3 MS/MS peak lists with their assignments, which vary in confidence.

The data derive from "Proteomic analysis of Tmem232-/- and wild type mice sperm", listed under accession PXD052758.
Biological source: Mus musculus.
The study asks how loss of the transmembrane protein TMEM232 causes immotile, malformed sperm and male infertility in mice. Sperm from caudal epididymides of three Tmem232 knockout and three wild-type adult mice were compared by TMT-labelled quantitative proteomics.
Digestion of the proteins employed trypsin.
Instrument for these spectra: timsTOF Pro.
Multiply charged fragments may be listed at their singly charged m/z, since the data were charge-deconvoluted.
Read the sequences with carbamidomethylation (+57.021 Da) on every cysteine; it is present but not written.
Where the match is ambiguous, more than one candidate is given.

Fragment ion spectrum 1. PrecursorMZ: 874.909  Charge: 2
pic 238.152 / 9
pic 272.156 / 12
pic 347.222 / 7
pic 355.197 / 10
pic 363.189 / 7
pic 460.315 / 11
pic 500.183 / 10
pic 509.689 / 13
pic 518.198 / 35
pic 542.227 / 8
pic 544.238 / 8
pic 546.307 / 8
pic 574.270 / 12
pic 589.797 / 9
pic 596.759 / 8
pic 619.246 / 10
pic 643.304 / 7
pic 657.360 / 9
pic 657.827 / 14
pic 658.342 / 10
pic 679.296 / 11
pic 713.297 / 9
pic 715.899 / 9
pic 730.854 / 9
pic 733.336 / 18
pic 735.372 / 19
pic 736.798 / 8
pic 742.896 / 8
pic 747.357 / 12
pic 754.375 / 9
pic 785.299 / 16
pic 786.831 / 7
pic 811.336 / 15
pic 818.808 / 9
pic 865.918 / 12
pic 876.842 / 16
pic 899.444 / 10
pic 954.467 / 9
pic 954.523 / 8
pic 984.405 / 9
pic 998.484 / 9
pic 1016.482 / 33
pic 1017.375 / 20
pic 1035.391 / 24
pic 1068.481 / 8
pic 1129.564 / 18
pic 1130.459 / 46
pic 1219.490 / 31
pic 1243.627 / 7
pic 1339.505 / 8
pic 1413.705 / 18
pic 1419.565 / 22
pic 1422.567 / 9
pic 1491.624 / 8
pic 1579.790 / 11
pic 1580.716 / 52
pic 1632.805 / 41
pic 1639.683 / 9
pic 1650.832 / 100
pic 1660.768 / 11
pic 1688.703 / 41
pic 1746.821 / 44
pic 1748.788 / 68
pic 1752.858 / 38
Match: unidentified

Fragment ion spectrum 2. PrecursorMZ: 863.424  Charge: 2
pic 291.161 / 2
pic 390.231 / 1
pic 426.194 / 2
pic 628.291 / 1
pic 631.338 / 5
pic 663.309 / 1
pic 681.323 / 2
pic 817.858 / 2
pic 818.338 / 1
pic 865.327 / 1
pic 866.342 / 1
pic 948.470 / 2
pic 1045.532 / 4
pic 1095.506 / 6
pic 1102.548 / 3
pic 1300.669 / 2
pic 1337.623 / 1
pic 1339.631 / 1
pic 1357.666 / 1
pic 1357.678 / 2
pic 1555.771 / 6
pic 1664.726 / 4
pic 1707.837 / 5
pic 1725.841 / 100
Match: none found

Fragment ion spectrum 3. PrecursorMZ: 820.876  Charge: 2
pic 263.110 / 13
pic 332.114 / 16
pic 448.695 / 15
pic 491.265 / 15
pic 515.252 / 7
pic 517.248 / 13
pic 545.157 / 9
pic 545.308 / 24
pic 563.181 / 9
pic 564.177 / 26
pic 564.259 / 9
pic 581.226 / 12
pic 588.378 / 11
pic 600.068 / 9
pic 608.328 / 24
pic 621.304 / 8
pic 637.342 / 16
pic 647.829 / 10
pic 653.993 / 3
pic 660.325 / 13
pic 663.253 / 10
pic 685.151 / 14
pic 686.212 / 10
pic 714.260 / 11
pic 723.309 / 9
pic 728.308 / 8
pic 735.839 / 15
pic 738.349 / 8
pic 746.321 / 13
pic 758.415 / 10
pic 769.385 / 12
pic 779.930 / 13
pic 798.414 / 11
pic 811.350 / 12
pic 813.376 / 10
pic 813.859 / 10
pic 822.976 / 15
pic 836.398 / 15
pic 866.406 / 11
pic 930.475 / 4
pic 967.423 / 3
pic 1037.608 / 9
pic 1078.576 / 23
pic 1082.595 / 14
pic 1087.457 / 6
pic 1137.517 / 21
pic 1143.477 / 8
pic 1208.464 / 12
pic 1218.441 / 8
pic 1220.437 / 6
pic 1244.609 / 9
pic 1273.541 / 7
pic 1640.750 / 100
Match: no peptide assigned